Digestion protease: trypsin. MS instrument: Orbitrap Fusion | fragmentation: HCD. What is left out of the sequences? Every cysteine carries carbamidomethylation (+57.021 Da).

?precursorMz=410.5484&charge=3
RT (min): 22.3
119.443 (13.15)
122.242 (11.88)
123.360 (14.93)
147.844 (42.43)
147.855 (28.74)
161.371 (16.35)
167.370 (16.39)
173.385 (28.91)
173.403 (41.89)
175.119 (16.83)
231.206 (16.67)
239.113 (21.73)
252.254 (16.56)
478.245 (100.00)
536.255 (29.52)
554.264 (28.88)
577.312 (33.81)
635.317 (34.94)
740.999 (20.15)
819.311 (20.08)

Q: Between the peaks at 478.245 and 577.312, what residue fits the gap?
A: The residue matching the gap of 99.067 is valine (V), residue mass 99.068.

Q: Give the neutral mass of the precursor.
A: 1228.623 Da, where the mass equals 3 times (m/z − 1.00728).

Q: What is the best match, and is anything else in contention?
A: THVESVVTAMR (very strong, 99%)

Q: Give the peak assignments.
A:
ion	m/z
y1+	175.12
b2+	239.11
y4+	478.25
b5+	554.26
y5+	577.31
b6-H2O+	635.32

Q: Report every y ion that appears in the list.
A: y1, y4 and y5.

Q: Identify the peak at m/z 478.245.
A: The m/z 478.245 peak is y4+, meaning the last 4 residues (TAMR), charge 1+.

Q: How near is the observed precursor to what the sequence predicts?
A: The expected m/z is 410.5484, making the error 0.0 ppm.